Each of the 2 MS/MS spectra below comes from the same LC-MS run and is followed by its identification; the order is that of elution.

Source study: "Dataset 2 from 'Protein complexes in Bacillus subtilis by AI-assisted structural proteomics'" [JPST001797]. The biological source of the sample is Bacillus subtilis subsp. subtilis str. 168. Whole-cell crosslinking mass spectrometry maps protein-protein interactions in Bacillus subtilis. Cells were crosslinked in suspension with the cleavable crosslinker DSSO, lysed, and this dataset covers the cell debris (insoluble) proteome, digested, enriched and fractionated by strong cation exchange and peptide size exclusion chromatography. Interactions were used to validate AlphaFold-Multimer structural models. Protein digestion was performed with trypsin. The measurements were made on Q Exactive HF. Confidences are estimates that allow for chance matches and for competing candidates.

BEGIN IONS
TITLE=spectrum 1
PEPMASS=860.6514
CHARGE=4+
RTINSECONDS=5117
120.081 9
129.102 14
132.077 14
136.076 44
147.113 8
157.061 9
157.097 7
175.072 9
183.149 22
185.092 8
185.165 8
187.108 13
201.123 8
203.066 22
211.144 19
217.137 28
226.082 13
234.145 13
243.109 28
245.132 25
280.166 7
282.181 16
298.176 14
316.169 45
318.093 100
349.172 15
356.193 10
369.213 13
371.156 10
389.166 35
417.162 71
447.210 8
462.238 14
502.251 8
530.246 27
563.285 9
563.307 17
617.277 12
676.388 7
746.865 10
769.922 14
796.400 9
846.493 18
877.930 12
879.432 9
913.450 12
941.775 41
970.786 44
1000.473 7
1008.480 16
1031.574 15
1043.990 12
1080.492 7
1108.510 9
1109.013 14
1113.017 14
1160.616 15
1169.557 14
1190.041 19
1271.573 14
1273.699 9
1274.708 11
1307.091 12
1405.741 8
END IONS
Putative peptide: SDDVISPIAYYESC[+71.0371]AYVLDAIHHQDTPSMK
Reliability: probable
Taxon: Bacillus subtilis
What each peak is: b3+ 318.093, b4+ 417.162, immonium Y 136.076, y25+++ 970.786, y24+++ 941.775, a4+ 389.166, b5+ 530.246, PI-CO internal 183.149, b2+ 203.066, y20++ 1190.041, PI internal 211.144, PIA internal 282.181, y26+++ 1008.480, ISP internal 298.176, y19++ 13C 1109.013, y21++ 1271.573, y4+ 462.238, y1-H2O+ 129.102, SPIA internal 369.213, y16++ 913.450, y18++ 1043.990, y22++ 1307.091, y15++ 877.930, b6+ 617.277, y13++ 746.865, a2+ 175.072, y14++ 796.400, y5+ 563.285, y19++ 1108.510, y1+ 147.113, IS internal 201.123, a5+ 502.251, SP internal 185.092, ISP-H2O internal 280.166, SP-CO internal 157.097, y17++ 1000.473, y9+ 1080.492

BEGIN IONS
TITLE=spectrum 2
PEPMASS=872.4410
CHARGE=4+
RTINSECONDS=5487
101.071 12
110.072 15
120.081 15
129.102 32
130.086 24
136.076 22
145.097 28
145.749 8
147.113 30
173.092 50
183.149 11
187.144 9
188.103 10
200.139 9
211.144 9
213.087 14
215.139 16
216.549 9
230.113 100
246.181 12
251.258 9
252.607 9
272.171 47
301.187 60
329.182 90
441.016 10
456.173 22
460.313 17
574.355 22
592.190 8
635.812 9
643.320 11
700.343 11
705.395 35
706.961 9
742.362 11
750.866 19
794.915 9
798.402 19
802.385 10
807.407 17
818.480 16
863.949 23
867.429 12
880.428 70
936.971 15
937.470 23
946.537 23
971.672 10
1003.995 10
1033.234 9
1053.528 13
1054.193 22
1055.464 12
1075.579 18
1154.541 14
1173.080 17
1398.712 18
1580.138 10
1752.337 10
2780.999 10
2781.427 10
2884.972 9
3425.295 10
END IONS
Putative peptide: TAGVPIDDKEMELTLIPDQDTQEQIMNTIVK with an M+1 precursor
Reliability: probable
Molecular formula: C149H249N37O54S2
Order taken from the database: T1-A2, P5-L13, P17-Q22, T28-I29
What each peak is: b3+ 230.113, b4+ 329.182, y15++ 880.428, a4+ 301.187, b2+ 173.092, y6+ 705.395, y1-H2O+ 129.102, y1+ 147.113, a2+ 145.097, y1-NH3+ 130.086, y8+ 946.537, b16++ 863.949, y16++ 13C 937.470, y5+ 574.355, PDQD internal 456.173, b15-H2O++ 798.402, b14++ 750.866, y9+ 1075.579, b15++ 807.407, y4+ 460.313, y7+ 818.480, LT internal 215.139, y16++ 936.971, PD internal 213.087, y2+ 246.181, immonium Q 101.071, b13++ 700.343, PI-CO internal 183.149, LT-CO internal 187.144, PI internal 211.144